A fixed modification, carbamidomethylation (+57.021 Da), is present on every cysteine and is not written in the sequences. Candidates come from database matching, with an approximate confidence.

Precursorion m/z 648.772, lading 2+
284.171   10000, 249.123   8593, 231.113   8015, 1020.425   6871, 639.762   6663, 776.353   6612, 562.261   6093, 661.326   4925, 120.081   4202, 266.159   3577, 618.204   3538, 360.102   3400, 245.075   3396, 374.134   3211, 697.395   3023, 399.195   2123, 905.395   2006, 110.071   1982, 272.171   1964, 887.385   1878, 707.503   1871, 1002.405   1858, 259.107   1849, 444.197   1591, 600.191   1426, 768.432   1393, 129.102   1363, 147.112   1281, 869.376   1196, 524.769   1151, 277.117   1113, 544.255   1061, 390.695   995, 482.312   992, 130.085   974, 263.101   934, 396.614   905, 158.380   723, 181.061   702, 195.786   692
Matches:
1. EFDEDVYN(+0.98)HK, probability 0.99
Modified residues: deamidation on N8; Formula: C57H77N13O22; Calculated monoisotopic mass: 1295.5306 Da; Explained intensity: 78%; Cleavages seen: 8 of 9; Taxon: Homo sapiens; Observed mass: 1295.529 Da; Stretches of unproven order: E1-F2
Peak annotations: 147.11 [y1]; 284.17 [y2]; 399.20 [y3]; 562.26 [y4]; 661.33 [y5]; 776.35 [y6]; 905.40 [y7]; 1020.43 [y8]; 277.12 [b2]; 129.10 [y1-H2O]; 130.09 [y1-NH3]; 266.16 [y2-H2O]; 887.39 [y7-H2O]; 444.20 [y7-H2O++]; 1002.41 [y8-H2O]; 259.11 [b2-H2O]; 374.13 [b3-H2O]; 618.20 [b5-H2O]; 249.12 [a2]; 639.76 [precursor-H2O++]; 245.08 [int DE]; 263.10 [int FD]; 360.10 [int DED]; 110.07 [H immonium]; 120.08 [F immonium]

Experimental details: Sampled organism(s): Homo sapiens. Digestion: trypsin. Fragmentation | HCD.